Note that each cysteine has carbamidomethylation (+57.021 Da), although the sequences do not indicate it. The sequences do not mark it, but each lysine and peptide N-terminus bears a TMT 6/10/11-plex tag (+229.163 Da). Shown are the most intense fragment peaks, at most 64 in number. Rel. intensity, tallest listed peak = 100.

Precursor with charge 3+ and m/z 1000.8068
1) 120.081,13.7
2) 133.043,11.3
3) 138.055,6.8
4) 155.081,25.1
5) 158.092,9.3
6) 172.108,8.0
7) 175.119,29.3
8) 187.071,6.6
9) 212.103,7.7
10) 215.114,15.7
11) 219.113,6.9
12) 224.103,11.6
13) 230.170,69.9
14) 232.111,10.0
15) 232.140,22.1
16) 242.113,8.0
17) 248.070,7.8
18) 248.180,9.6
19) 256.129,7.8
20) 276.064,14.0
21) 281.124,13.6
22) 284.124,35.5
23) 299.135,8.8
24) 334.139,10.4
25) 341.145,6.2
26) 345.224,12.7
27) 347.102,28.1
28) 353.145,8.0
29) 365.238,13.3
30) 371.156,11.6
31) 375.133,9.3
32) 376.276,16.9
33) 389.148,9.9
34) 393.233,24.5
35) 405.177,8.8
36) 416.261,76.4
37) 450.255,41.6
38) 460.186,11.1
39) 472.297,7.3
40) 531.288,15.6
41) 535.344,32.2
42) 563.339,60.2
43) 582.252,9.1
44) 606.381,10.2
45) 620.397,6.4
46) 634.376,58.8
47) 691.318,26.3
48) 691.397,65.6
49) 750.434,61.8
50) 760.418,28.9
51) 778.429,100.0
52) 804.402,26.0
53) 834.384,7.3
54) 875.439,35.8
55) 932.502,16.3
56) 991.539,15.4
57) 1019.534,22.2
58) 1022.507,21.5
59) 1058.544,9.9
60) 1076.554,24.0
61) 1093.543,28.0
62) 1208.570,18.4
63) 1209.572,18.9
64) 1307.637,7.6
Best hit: YGLAGSPGSGPGESSCVDAFALCDALGR (firm)
Mods: only the fixed ones; Share of listed intensity explained: 92%; Stretches of unproven order: P7-G8, P11-C16
Peak identities: 120.081 is imm(F), 133.043 is imm(C(cam)), 155.081 is PG internal, 158.092 is y1-NH3, 175.119 is y1, 187.071 is GE internal, 212.103 is GPG internal, 215.114 is y2-NH3, 219.113 is AF internal, 224.103 is GSP-H2O internal, 230.170 is intact tag, 232.140 is y2, 242.113 is GSP internal, 248.070 is SC internal, 276.064 is CD internal, 284.124 is PGE internal, 299.135 is GSPG internal, 334.139 is DAF internal, 341.145 is GPGE internal, 345.224 is y3, 347.102 is CDA internal, 365.238 is a1, 371.156 is PGES internal, 375.133 is CVD internal, 389.148 is LCD internal, 393.233 is b1, 405.177 is DAFA internal, 416.261 is y4, 450.255 is b2, 460.186 is ALCD internal, 531.288 is y5, 535.344 is a3, 563.339 is b3, 606.381 is a4, 634.376 is b4, 691.318 is y6, 691.397 is b5, 750.434 is a6, 760.418 is b6-H2O, 778.429 is b6, 804.402 is y7, 875.439 is y8, 932.502 is b8, 991.539 is a9, 1019.534 is b9, 1022.507 is y9, 1058.544 is b10-H2O, 1076.554 is b10, 1093.543 is y10, 1208.570 is y11, 1209.572 is y11+i, 1307.637 is y12

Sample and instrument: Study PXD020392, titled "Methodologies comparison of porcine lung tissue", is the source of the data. Sample source (organism): Sus scrofa domesticus. The sample: material: lung tissue; tmt mix: control and hydrogen sulfide inhalation lung samples; fraction: fraction 4. The protease used was trypsin. Instrument: Orbitrap Fusion Lumos, HCD.